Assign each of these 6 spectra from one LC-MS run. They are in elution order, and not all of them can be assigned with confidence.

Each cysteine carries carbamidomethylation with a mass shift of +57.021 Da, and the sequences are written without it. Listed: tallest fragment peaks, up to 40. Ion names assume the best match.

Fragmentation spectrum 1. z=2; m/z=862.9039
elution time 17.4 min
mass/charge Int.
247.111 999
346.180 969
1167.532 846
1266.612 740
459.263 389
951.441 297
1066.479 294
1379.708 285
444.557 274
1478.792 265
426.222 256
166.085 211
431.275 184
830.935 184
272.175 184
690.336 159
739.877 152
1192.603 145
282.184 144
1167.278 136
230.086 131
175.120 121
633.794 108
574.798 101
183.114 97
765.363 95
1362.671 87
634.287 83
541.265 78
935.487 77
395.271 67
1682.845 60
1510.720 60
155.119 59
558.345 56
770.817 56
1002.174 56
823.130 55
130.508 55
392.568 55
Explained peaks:
175.12	y1
426.22	y3
247.11	b2
346.18	b3
459.26	b4
183.11	b2-CH4SO
282.18	b3-CH4SO
Assignment: VM[Oxidation]VIVTDGESHDNHR, strong, 90%
Modifications: oxidation on M2 | Molecular formula: C70H113N23O26S | Theoretical neutral mass: 1723.7948 Da

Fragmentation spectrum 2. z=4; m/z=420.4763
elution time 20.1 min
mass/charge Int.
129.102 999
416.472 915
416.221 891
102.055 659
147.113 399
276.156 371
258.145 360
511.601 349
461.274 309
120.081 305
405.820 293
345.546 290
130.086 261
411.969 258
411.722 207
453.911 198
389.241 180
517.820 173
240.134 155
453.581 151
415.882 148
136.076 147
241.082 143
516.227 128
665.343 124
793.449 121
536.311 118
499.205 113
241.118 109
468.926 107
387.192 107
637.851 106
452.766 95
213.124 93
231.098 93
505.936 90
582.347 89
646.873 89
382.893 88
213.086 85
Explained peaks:
147.11	y1
276.16	y2
389.24	y3
536.31	y4
665.34	y5
793.45	y6
461.27	y7++
517.82	y8++
345.55	y8+++
582.35	y9++
258.15	b2
387.19	b3
516.23	b4
511.60	b12+++
129.10	y1-H2O
130.09	y1-NH3
452.77	y7-NH3++
637.85	y10-H2O++
240.13	b2-H2O
241.12	b2-NH3
499.21	b4-NH3
416.22	precursor-NH3++++
102.06	Imm-E
120.08	Imm-F
416.47	precursor-NH3++++ isotope
Assignment: KEEEELKKEFIEK, very strong, 99%
Modifications: none | Molecular formula: C75H123N17O26 | Theoretical neutral mass: 1677.8825 Da

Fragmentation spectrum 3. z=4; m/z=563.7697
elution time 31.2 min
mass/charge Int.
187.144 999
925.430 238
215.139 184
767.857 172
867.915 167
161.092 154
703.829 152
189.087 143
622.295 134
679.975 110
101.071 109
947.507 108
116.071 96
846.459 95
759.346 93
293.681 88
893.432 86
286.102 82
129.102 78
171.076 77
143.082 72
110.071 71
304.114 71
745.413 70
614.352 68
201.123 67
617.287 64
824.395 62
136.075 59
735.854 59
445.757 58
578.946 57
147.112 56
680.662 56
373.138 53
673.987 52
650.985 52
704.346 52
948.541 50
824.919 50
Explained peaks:
622.30	y10++
703.83	y11++
824.40	y13++
867.92	y14++
578.95	y14+++
925.43	y15++
617.29	y15+++
679.98	y17+++
215.14	b2
767.86	b13++
893.43	y15-CH4SO++
759.35	b13-NH3++
187.14	a2
161.09	int. ST-CO
171.08	int. ST-H2O
189.09	int. ST
201.12	int. LS
286.10	int. STD-H2O
304.11	int. STD
101.07	Imm-Q
110.07	Imm-H
136.08	Imm-Y
Assignment: TLSTDSIQYHLQM[Oxidation]EDKNGR, strong, 90%
Modifications: oxidation on M13 | Molecular formula: C93H150N28O35S | Theoretical neutral mass: 2251.0539 Da

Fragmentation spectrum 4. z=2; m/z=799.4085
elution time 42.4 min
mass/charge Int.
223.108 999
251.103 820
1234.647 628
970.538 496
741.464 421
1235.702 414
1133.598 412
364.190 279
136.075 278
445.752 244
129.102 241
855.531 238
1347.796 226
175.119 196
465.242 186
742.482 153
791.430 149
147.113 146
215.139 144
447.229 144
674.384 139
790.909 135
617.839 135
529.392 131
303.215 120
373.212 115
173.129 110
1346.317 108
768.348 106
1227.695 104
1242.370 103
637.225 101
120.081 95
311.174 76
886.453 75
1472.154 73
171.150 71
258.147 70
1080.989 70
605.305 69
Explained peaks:
175.12	y1
303.22	y2
741.46	y6
970.54	y8
1133.60	y9
1234.65	y10
251.10	b2
364.19	b3
447.23	b4-H2O
223.11	a2
790.91	precursor-NH3++
215.14	int. LT
136.08	Imm-Y
Assignment: SYLTYDNPDILKR, very strong, 99%
Modifications: none | Molecular formula: C72H112N18O23 | Theoretical neutral mass: 1596.8148 Da

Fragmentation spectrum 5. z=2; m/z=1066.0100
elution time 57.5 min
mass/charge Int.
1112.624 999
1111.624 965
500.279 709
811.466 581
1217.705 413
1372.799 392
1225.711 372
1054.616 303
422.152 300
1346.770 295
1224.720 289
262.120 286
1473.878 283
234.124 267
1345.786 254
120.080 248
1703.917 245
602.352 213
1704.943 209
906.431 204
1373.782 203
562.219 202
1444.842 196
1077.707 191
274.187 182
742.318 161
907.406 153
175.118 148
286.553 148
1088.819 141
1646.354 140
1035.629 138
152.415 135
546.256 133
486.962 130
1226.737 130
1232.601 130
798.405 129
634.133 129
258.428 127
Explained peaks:
175.12	y1
274.19	y2
500.28	y4
811.47	y7
120.08	Imm-F
Assignment: ADLQ[Deamidated]DDTFIGNEPLTPEVR, very weak, 35%; ADLQDDTFIGN[Deamidated]EPLTPEVR, very weak, 20%; ADLQDDTFIGNEPLTPEVR via the M+1 peak, very weak, 5%

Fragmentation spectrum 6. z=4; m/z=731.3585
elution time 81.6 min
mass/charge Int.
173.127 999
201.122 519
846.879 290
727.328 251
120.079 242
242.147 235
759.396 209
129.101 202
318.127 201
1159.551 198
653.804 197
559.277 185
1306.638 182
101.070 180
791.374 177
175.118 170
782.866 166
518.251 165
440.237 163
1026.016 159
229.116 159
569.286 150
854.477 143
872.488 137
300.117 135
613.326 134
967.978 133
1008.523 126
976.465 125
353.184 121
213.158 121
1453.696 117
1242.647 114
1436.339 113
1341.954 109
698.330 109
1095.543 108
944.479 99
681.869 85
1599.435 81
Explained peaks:
175.12	y1
440.24	y3
569.29	y4
698.33	y5
1159.55	y9
653.80	y10++
1453.70	y11
727.33	y11++
791.37	y12++
976.47	y15++
1026.02	y16++
201.12	b2
518.25	b5
759.40	b7
872.49	b8
782.87	y12-NH3++
846.88	y13-NH3++
613.33	b6-H2O
854.48	b8-H2O
173.13	a2
120.08	Imm-F
Assignment: TVTTDLQIVELQQFFSNM[Oxidation]LEEHQR, very strong, 99%
Modifications: oxidation on M18 | Molecular formula: C127H200N34O43S | Theoretical neutral mass: 2921.4229 Da

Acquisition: The sample derives from Homo sapiens. Proteins were cut into peptides with trypsin. Fragmented by HCD.